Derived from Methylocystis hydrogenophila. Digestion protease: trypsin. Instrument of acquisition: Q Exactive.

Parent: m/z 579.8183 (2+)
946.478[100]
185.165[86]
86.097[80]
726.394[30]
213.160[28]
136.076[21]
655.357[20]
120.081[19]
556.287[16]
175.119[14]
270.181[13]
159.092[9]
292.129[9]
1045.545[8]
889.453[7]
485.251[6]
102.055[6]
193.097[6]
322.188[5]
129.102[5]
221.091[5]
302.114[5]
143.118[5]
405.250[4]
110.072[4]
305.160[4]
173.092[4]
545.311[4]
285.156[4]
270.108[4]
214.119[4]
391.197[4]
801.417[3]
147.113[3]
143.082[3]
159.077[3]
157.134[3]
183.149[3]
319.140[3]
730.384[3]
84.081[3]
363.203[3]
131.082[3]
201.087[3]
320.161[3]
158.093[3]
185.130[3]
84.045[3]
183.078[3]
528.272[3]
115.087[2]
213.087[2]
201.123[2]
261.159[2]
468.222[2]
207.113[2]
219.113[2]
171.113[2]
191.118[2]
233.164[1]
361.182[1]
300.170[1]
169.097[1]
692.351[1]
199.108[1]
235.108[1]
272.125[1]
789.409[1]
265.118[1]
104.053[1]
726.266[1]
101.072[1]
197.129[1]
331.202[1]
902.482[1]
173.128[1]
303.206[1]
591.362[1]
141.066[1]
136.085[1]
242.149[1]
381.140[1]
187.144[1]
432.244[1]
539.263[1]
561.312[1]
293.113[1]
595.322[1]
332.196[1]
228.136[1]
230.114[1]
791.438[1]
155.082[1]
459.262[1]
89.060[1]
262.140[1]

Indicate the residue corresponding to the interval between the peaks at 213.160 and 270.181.
Between the peaks lies a gap of 57.021, matching glycine (G), for which the residue mass is 57.021.

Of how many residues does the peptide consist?
10 residues.

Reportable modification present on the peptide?
Negative.

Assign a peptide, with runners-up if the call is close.
LVGYAVAYFR (almost certain)

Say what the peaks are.
m/z 86.097: L/I immonium
m/z 120.081: F immonium
m/z 136.076: Y immonium
m/z 143.118: int(AV-CO)
m/z 158.093: y1-NH3
m/z 171.113: int(AV)
m/z 175.119: y1
m/z 185.165: a2
m/z 193.097: int(GY-CO)
m/z 207.113: int(YA-CO)
m/z 213.160: b2
m/z 221.091: int(GY)
m/z 235.108: int(YA)
m/z 242.149: int(AVA)
m/z 270.181: b3
m/z 292.129: int(GYA)
m/z 305.160: y2-NH3
m/z 320.161: int(VGY)
m/z 322.188: y2
m/z 391.197: int(VGYA)
m/z 468.222: y3-NH3
m/z 485.251: y3
m/z 539.263: y4-NH3
m/z 556.287: y4
m/z 655.357: y5
m/z 726.394: y6
m/z 889.453: y7
m/z 946.478: y8
m/z 1045.545: y9

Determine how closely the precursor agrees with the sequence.
Calculation gives m/z 579.8189, hence an error of -1.1 ppm.

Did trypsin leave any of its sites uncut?
None present.

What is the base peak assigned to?
m/z 946.478 is y8: the last 8 residues (GYAVAYFR), charge 1+.